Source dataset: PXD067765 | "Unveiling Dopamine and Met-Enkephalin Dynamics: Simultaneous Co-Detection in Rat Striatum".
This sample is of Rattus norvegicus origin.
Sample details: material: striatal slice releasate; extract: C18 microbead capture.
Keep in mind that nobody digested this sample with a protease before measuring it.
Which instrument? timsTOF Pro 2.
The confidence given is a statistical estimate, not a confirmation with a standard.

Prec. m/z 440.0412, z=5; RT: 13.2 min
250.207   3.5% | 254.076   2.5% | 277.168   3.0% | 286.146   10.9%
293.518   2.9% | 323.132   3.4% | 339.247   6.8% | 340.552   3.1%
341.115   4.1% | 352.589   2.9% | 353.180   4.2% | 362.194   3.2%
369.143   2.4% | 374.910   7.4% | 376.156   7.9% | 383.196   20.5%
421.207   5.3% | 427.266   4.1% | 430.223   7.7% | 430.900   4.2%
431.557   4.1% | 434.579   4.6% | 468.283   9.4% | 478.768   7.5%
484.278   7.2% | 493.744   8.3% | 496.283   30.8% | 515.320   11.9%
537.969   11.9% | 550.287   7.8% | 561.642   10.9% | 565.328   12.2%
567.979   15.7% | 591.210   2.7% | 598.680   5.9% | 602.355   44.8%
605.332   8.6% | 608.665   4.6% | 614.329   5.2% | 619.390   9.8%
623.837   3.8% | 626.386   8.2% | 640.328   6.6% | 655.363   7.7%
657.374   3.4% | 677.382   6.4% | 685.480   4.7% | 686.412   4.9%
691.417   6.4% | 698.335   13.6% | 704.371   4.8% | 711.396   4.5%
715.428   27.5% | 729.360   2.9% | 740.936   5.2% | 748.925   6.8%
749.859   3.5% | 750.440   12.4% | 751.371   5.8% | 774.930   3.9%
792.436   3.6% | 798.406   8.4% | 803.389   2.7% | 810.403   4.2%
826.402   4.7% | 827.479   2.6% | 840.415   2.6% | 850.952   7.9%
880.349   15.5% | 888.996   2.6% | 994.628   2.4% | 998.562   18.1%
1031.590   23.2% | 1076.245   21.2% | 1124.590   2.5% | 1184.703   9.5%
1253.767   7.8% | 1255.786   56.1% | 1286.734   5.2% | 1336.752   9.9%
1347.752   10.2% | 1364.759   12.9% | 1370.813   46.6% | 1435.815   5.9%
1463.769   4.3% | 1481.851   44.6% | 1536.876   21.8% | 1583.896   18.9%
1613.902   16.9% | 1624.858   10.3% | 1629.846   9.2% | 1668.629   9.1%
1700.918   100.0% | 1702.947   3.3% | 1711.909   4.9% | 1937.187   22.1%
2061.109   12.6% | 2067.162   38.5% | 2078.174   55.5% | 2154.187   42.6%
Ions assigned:
y5 515.320
y6 +S 602.355
y7 +I 715.428
y11 1255.786
y12 +D 1370.813
y14 +DQ 1613.902
y15 +S 1700.918
y15²⁺ 850.952
y16³⁺ +L 605.332
y18 +RP 2067.162
b2 +(ac)-SR 286.146
b3 +P 383.196
b4 +L 496.283
b6 +SD 698.335
b7 +Q 826.402
b11²⁺ 677.382
y11-H2O²⁺ 619.390
y13-NH3 1481.851
y13-H2O²⁺ 740.936
b12-H2O 1463.769
a4 468.283
a7 798.406
Sequence: (ac)-SRPLSDQDKRKQISVRGLA
Posterior probability: 99%
Modifications: acetylation on the N-terminus | Elemental formula: C92H162N32O30 | Monoisotopic mass: 2195.2135 Da | Mass error: -19.9 ppm | Share of listed intensity explained: 45% | Cleavages seen: 12 of 18 | Source protein: Glycogen phosphorylase, muscle form (Pygm, P09812) | Position in protein: 2-20 | Taxon: Rattus norvegicus | Precursor neutral mass: 2195.170 Da | Residues whose order the peaks leave open: K9-K11, V15-A19